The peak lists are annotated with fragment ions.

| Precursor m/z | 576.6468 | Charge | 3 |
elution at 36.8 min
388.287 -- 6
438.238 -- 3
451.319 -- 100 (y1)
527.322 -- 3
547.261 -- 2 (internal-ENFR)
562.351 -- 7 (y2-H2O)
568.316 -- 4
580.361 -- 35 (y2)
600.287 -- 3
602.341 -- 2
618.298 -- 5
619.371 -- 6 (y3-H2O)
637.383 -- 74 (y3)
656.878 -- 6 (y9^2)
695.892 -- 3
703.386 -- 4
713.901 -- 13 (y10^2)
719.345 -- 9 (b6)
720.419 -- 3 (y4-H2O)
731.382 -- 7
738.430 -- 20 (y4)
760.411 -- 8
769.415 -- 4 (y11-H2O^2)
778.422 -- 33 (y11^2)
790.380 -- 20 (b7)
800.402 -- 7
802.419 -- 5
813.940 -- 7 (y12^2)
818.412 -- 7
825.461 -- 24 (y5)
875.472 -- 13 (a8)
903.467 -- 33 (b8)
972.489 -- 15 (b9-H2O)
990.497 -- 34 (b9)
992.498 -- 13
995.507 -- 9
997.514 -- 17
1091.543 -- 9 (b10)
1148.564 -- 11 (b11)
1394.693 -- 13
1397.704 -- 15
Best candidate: TAENFRALSTGEK[+304.2071] (confidence 99%)
Modifications: a TMTpro tag on K13
Chemical formula: C68[13C]7H123N19[15N]2O25
Mass error: +0.6 ppm
Intensity explained: 78%
Backbone bonds with an ion: 11 of 12
Order not fixed by the main ion series: F5-R6

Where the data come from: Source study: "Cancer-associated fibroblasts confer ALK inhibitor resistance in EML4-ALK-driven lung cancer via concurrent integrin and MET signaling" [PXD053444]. This sample is of Homo sapiens origin. Proteins were digested with trypsin. Acquisition was done on Q Exactive.